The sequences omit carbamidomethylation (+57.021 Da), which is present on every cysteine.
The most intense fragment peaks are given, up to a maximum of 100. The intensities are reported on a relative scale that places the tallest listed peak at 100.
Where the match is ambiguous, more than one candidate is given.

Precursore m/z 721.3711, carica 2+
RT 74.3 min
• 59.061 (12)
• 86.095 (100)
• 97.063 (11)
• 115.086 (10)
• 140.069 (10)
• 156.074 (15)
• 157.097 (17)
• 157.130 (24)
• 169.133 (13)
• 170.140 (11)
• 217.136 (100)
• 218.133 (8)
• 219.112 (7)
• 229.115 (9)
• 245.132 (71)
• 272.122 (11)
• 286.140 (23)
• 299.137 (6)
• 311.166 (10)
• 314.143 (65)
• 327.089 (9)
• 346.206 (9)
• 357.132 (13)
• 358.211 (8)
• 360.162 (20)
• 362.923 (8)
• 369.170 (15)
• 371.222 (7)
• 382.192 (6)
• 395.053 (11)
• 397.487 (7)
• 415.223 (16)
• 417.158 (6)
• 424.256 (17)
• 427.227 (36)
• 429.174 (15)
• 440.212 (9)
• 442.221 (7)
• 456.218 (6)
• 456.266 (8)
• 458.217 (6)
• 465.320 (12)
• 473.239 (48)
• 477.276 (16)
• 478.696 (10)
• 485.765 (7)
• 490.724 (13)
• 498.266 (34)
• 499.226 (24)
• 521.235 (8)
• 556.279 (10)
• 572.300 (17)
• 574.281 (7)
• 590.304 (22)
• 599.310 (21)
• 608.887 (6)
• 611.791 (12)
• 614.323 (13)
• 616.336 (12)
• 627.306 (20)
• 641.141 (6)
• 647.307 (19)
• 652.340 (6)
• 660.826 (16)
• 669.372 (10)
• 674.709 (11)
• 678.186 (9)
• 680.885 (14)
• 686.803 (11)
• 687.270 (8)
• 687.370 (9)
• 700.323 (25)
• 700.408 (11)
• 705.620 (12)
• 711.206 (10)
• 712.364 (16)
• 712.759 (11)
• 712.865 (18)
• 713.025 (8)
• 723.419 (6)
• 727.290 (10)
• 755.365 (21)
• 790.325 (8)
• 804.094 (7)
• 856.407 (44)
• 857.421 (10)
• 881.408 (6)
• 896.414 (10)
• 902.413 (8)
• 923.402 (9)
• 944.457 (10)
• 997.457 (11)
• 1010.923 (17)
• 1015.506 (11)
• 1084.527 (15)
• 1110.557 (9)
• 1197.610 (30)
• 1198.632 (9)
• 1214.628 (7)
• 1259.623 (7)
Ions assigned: {"y1": 156.074, "y3": 314.143, "y4": 427.227, "y5": 498.266, "y6": 627.306, "y7": 755.365, "y8": 856.407, "y10": 1084.527, "y11": 1197.610, "y11 2+": 599.310, "b2": 245.132, "b3": 358.211, "b4": 473.239, "b6": 687.370, "b8": 944.457, "b9": 1015.506, "y11-H2O 2+": 590.304, "b6-H2O": 669.372, "b10-H2O": 1110.557, "a2": 217.136, "prec-H2O 2+": 712.364, "prec-NH3 2+": 712.865, "int(ID)": 229.115, "imm L/I": 86.095}
Hits:
* IMIDLTQEAITGH (99%)
Modified residues: none
Elemental formula: C62H104N16O21S
Backbone bonds with an ion: 10 of 12
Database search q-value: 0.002
Observed mass: 1440.728 Da
Cleavage: one end was not made by the enzyme
Stretches of unproven order: I1-M2, T11-G12

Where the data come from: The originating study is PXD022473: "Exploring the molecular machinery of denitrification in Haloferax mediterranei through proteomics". Species: Haloferax mediterranei ATCC 33500. The digestion used trypsin. Fragmentation technique: CID.